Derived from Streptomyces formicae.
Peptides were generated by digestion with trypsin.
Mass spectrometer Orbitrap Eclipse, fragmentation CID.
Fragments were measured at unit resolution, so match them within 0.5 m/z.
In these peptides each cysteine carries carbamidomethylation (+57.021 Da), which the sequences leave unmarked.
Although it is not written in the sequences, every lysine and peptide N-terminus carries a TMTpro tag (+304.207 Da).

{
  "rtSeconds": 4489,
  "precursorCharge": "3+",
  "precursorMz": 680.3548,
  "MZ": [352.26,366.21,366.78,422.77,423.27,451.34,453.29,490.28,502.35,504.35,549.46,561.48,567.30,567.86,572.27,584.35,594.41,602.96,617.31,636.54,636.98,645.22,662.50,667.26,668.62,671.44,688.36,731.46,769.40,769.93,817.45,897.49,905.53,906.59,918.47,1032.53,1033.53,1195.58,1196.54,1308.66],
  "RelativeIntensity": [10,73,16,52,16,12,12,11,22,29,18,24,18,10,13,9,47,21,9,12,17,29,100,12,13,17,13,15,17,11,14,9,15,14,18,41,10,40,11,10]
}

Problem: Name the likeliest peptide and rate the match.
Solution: AAFHLYNTEADVDRL 99%

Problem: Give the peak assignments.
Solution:
366.21	b4²⁺
422.77	b5²⁺
502.35	y4
504.35	b6²⁺
561.48	b7²⁺
594.41	b3
602.96	b8-H2O²⁺
617.31	y5
636.98	b14³⁺
671.44	y6-NH3
688.36	y6
731.46	b4
769.40	b11²⁺
817.45	y7
918.47	y8
1032.53	y9
1033.53	y9 M+1
1195.58	y10
1196.54	y10 M+1
1308.66	y11

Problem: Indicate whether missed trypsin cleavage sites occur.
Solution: No cut occurred after R14, so the count is 1.

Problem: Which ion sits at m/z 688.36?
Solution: The annotation at m/z 688.36 is y6, which stands for the last 6 residues (ADVDRL), charge 1+.

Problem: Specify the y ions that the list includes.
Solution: y4, y5, y6, y7, y8, y9, y10 and y11.